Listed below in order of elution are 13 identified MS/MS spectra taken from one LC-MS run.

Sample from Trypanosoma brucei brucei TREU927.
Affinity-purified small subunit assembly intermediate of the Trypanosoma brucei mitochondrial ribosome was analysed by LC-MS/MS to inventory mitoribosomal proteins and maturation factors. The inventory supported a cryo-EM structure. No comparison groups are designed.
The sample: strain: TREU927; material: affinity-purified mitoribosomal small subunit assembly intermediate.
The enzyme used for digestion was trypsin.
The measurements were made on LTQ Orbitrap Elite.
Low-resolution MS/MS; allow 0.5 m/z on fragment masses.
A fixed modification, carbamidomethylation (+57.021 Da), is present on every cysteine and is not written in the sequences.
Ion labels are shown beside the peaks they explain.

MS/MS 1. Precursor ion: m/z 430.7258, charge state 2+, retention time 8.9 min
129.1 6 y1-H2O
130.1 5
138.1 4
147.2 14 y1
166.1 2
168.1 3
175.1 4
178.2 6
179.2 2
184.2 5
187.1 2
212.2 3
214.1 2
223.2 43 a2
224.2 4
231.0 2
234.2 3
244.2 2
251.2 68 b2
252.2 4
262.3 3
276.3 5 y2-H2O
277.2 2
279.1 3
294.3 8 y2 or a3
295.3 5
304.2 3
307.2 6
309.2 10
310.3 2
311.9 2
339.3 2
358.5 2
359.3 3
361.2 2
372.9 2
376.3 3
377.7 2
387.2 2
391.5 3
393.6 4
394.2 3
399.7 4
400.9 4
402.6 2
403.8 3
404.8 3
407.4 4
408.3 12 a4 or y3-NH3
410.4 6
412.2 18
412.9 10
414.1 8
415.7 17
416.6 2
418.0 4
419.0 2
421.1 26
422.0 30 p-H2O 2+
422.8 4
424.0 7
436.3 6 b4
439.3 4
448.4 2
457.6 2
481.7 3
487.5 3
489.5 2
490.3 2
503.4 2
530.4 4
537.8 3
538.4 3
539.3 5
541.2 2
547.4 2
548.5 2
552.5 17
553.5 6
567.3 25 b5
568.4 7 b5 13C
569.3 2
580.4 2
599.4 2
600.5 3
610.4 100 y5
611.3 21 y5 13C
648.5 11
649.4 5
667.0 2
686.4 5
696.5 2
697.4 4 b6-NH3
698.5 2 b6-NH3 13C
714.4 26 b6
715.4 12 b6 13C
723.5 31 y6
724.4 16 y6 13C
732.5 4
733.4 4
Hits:
1. HLANMFK [99%]
Chemical formula: C39H61N11O9S | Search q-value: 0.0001 | Protein: Kinteoplast poly(A) polymerase complex 1 subunit (Tb11.01.7510, Q381K1) | Protein positions: 234-240

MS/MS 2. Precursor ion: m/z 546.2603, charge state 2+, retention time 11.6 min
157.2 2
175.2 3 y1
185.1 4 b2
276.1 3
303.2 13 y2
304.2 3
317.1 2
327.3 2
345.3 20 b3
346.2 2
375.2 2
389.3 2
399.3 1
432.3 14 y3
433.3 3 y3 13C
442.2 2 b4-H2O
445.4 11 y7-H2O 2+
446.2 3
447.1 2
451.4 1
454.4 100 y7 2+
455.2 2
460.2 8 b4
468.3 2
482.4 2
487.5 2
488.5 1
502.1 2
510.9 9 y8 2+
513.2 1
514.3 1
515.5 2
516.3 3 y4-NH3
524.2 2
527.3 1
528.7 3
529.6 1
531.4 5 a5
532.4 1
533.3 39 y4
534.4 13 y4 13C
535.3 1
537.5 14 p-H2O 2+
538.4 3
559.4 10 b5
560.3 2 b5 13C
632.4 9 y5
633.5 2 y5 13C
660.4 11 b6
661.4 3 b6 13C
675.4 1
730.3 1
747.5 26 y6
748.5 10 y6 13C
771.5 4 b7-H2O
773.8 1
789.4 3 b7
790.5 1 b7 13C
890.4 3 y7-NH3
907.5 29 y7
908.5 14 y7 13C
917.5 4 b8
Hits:
1. ALCDVTEQR [99%]
Chemical formula: C43H74N14O17S | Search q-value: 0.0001 | Protein: Uncharacterized protein (Tb08.5H5.480, Q57UJ2) | Protein positions: 986-994

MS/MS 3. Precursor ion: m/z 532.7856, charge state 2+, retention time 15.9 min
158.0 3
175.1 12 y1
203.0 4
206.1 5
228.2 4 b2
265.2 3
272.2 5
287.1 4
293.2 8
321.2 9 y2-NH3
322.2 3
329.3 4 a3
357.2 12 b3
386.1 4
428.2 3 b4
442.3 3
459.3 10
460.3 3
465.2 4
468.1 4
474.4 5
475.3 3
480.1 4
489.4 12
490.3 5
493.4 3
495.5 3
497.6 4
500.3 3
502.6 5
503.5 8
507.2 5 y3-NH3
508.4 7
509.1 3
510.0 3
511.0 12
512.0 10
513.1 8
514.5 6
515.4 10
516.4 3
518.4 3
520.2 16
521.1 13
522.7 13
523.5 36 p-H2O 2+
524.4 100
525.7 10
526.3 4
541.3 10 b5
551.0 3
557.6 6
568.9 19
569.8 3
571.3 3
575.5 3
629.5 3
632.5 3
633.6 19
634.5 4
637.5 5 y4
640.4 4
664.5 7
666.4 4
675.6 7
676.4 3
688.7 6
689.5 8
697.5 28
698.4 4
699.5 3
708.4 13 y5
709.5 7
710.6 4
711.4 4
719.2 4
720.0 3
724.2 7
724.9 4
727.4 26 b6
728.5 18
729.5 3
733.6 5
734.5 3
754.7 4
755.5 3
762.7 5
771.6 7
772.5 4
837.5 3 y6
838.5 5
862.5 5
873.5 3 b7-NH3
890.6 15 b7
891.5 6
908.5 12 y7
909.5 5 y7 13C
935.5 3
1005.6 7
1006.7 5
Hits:
1. RAEALWYR [99%]
Chemical formula: C49H73N15O12 | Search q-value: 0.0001 | Protein: Uncharacterized protein (Tb08.5H5.480, Q57UJ2) | Protein positions: 337-344

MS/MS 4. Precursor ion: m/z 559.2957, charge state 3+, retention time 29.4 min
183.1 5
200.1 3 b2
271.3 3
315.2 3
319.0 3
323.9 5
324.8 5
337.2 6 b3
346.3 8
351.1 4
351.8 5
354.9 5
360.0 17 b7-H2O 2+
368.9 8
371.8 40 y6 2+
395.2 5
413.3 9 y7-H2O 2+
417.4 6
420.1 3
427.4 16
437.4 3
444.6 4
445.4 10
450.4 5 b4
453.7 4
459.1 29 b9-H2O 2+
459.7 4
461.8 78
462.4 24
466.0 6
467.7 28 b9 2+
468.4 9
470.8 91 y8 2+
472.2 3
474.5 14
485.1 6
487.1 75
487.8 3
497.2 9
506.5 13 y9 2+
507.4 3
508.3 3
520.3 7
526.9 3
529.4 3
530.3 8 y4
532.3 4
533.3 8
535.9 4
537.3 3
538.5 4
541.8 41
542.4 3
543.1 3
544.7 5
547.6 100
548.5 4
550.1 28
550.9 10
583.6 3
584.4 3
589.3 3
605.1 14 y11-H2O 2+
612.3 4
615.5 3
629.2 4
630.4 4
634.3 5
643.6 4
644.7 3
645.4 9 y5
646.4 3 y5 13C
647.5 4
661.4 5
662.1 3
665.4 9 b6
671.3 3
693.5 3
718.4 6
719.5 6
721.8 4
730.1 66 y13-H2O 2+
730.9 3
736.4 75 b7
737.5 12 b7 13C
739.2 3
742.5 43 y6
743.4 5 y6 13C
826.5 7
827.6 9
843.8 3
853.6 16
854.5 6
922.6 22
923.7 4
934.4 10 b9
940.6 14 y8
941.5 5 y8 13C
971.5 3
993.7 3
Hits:
1. AQHLTNAPTPDELLR [99%]
Chemical formula: C72H118N22O24 | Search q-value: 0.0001 | Protein: Tetratricopeptide repeat (Tb06.4F7.470, Q585Z1) | Protein positions: 342-356

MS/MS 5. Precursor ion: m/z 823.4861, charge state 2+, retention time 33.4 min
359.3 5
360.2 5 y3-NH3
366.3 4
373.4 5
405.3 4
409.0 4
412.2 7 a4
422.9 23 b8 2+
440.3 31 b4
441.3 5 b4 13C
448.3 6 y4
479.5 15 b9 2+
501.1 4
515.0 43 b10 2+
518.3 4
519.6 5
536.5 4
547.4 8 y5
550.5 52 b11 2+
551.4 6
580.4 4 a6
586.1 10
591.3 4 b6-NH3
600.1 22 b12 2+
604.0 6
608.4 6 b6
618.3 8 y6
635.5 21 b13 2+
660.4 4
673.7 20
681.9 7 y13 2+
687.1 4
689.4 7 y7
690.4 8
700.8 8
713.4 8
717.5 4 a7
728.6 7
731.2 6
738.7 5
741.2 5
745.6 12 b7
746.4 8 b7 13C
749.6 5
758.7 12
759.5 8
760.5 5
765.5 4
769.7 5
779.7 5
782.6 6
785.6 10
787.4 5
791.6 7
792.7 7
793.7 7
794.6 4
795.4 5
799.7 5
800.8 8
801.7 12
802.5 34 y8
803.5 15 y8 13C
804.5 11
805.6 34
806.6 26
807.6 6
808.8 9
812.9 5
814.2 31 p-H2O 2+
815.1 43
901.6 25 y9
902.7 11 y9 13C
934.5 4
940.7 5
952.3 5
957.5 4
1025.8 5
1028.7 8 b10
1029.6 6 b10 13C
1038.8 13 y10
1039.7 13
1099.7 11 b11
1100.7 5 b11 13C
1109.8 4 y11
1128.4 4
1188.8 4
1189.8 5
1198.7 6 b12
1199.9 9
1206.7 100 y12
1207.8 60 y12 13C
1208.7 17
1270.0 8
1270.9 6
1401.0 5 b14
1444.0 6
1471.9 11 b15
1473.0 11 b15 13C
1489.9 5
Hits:
1. IGIRPAHVLAAVAMAR [99%]
Chemical formula: C73H128N24O17S | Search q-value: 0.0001 | Protein: Pentacotripeptide-repeat region of PRORP domain-containing protein (Tb11.02.5120, Q384U4) | Protein positions: 604-619

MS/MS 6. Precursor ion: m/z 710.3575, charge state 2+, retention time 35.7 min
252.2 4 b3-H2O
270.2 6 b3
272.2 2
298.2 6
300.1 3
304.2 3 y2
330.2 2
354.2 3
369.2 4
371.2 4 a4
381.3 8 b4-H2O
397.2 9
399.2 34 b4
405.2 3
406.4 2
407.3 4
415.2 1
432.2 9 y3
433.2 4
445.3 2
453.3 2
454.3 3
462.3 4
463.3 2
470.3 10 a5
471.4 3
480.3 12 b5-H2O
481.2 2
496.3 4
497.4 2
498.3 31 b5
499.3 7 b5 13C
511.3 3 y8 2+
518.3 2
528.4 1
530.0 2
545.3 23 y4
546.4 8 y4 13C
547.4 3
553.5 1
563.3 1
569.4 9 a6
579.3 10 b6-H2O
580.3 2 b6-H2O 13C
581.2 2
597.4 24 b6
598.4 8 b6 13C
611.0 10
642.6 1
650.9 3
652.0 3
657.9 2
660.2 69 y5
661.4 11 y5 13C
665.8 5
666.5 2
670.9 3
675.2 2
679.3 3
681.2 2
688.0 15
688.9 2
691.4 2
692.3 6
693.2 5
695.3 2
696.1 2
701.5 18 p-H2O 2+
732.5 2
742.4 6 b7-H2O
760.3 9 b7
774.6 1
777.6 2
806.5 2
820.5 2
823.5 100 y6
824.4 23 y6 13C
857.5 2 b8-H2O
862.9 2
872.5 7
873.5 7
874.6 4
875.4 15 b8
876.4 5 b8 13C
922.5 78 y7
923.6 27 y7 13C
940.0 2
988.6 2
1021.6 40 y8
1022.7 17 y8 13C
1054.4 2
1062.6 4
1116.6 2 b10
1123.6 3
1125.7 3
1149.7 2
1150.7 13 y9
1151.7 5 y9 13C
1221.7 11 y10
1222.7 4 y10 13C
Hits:
1. TPAEVVYDLQER [99%]
Chemical formula: C62H98N16O22 | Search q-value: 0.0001 | Protein: RNA editing associated helicase 2 (REH2, Q581T1) | Protein positions: 1888-1899

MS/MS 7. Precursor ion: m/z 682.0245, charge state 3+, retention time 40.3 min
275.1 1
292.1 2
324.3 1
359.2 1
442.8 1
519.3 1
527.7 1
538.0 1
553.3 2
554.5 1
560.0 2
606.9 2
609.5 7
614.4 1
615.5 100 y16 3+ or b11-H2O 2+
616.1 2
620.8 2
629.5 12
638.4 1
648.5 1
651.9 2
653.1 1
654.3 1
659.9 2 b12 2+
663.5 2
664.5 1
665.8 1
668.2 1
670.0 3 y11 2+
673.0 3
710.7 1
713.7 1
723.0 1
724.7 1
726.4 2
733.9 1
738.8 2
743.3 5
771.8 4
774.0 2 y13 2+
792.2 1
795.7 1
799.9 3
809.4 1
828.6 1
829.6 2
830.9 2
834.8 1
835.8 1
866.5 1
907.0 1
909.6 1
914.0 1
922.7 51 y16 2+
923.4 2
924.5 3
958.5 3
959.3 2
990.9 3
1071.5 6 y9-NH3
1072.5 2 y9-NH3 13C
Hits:
1. TVPSLAHLHQYATSLYSR [90%]
Chemical formula: C92H142N26O27 | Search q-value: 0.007 | Protein: Uncharacterized protein (Tb07.13M20.300, Q57YB5) | Protein positions: 698-715

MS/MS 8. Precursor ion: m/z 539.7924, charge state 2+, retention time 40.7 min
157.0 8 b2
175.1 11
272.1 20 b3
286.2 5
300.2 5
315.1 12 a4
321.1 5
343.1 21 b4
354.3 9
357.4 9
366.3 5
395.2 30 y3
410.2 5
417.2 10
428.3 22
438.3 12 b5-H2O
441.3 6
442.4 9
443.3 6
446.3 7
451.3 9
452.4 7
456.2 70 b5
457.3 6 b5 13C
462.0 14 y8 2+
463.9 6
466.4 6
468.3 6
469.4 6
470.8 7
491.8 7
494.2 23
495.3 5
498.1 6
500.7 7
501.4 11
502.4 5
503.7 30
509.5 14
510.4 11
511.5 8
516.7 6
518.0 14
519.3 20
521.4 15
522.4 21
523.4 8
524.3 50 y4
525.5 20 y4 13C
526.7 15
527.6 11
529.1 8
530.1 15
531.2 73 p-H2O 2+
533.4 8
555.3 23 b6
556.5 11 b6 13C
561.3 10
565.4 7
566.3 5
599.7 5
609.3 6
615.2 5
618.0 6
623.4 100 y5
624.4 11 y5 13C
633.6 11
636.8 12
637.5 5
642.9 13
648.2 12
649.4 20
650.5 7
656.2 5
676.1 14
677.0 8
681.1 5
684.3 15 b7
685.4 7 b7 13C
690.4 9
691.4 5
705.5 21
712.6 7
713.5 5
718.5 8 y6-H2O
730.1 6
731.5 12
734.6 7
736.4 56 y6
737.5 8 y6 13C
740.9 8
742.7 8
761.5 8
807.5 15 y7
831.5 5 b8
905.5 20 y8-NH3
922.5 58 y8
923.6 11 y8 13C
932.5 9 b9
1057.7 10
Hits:
1. GVDALVEFTK [99%]
Chemical formula: C49H79N11O16 | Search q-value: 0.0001

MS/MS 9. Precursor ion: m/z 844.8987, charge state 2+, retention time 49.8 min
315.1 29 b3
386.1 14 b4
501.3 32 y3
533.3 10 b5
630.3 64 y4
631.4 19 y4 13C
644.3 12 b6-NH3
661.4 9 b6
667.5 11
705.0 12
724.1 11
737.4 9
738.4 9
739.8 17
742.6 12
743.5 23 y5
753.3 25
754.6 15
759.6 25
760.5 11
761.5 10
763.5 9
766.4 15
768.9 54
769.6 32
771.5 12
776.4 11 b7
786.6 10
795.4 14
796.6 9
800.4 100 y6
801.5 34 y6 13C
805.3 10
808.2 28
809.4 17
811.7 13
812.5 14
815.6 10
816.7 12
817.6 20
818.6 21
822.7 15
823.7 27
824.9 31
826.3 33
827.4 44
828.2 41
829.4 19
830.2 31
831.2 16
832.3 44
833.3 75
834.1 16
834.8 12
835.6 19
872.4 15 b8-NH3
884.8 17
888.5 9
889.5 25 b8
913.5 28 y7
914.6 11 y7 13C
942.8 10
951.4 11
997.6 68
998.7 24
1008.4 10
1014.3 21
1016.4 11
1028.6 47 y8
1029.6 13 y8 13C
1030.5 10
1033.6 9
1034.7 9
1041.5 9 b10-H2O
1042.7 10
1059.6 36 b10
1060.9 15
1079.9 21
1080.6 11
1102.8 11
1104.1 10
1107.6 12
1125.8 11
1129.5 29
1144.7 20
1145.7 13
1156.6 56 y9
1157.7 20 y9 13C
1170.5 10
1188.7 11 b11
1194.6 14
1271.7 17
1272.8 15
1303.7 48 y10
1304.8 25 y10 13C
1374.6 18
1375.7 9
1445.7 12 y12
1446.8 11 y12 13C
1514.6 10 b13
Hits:
1. NEAAFQDIGIEYYR [99%]
Chemical formula: C76H109N19O25 | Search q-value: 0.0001 | Protein: Hydroxymethylglutaryl-CoA synthase (Tb08.11J15.640, Q57YL2) | Protein positions: 483-496

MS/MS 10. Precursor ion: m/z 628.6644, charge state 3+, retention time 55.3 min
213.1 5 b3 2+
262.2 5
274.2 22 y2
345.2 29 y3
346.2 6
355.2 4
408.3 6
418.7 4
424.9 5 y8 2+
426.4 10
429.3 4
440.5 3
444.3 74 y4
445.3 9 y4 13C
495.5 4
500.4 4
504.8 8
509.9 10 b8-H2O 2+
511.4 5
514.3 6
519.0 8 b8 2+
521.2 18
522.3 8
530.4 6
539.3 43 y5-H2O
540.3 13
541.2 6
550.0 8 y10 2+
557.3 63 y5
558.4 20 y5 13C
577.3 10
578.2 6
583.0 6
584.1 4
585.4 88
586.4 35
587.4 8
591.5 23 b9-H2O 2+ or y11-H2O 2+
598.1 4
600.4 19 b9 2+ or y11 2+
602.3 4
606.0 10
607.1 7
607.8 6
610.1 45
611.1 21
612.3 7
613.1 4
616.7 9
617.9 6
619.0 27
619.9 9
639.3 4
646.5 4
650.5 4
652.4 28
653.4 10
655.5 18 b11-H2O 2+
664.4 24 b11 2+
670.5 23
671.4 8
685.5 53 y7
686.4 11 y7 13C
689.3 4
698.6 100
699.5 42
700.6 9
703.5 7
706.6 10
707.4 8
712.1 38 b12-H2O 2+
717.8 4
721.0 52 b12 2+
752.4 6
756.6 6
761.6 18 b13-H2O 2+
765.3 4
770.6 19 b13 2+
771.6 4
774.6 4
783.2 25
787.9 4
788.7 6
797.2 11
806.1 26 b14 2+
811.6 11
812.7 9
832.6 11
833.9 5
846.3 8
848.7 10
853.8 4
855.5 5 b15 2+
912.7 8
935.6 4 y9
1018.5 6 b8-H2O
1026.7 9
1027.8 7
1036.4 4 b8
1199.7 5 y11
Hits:
1. WTHFLTYSYGALVAVR [99%]
Chemical formula: C91H130N22O22 | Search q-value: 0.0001 | Protein: AB hydrolase-1 domain-containing protein (Tb07.15M23.630, Q57Y49) | Protein positions: 144-159

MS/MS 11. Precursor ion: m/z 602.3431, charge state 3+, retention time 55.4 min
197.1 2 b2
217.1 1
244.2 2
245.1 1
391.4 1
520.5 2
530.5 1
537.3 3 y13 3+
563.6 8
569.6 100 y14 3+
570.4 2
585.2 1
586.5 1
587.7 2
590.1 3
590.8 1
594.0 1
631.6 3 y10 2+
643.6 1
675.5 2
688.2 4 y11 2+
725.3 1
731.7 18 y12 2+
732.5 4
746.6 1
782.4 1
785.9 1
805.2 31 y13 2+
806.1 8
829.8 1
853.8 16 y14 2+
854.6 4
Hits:
1. VPFSLTREELLYLPK [99%]
Chemical formula: C86H137N19O23 | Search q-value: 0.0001 | Protein: Uncharacterized protein (Tb11.02.3180, Q385L8) | Protein positions: 255-269

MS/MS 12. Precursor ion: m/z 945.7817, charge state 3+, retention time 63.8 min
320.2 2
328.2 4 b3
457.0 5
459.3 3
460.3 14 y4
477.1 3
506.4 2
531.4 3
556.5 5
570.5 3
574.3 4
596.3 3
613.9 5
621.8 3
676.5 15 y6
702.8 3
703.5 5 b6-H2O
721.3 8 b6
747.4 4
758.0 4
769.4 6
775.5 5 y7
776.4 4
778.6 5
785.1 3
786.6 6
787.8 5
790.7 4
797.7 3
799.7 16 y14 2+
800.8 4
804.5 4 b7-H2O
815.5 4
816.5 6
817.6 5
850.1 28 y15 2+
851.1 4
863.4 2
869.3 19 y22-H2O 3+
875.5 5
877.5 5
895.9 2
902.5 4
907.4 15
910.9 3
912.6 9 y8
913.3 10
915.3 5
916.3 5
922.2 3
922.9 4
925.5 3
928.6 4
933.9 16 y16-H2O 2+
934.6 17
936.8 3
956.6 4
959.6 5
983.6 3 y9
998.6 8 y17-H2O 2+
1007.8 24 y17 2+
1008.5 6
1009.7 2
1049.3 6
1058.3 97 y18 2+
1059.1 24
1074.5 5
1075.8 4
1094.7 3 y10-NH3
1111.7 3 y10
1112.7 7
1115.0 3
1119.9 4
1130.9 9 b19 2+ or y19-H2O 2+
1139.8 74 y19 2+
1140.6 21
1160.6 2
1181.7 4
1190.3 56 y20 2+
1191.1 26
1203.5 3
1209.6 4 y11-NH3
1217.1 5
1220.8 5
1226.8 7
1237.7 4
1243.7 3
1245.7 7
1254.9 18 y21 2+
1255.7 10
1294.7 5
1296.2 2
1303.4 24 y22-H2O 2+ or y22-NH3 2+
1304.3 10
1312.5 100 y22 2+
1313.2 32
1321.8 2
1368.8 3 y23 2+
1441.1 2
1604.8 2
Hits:
1. VLDETYTEWTEELDQAHVTDAITR [99%]
Chemical formula: C123H187N31O46 | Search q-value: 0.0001 | Protein: Uncharacterized protein (Tb04.26G5.190, Q585K5) | Protein positions: 87-110

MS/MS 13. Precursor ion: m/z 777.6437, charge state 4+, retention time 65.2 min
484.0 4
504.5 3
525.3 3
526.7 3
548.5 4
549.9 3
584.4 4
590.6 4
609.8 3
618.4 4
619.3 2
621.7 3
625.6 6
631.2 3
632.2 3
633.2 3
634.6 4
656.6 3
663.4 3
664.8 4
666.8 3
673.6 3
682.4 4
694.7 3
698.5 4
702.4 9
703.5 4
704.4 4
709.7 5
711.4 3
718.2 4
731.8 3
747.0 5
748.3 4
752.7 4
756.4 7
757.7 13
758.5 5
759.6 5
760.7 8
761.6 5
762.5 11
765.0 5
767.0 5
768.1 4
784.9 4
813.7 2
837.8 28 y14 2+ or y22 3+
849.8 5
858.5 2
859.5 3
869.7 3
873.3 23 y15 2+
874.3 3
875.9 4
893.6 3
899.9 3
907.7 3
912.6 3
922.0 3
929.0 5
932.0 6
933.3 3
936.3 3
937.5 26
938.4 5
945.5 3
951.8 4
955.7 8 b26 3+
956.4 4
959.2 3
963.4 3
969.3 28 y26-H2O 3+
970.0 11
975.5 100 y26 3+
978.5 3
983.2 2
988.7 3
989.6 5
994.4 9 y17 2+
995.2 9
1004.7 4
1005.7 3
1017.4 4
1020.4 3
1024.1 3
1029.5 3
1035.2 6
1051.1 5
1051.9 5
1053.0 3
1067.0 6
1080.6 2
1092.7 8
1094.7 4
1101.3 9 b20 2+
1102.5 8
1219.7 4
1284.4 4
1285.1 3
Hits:
1. AIIDAIHDGTLDQADYEVYPGWGLHIPK [99%]
Chemical formula: C143H211N35O43 | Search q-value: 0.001 | Protein: phosphoenolpyruvate carboxykinase (ATP) (28H13.455, Q586V2) | Protein positions: 436-463